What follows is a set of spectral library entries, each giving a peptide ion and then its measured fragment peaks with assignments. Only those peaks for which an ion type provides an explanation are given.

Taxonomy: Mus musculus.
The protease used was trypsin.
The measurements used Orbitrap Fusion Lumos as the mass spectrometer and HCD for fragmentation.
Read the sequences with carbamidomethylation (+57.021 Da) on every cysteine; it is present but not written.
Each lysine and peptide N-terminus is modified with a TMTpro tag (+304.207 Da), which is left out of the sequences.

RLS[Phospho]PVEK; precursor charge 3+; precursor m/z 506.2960
776.483, 33 "y4"
679.430, 6 "y3"
643.420, 13 "b3-H3PO4"
580.362, 24 "y2"
562.352, 4 "y2-H2O"
484.796, 6 "b6-H3PO4++"
473.637, 94 "precursor-H3PO4+++"
461.315, 4 "b1"
451.320, 16 "y1"
371.202, 5 "b3++"
322.214, 100 "b3-H3PO4++"
305.214, 8 "whole tag"
287.703, 5 "b2++"
231.161, 18 "b1++"
Probability: 0.99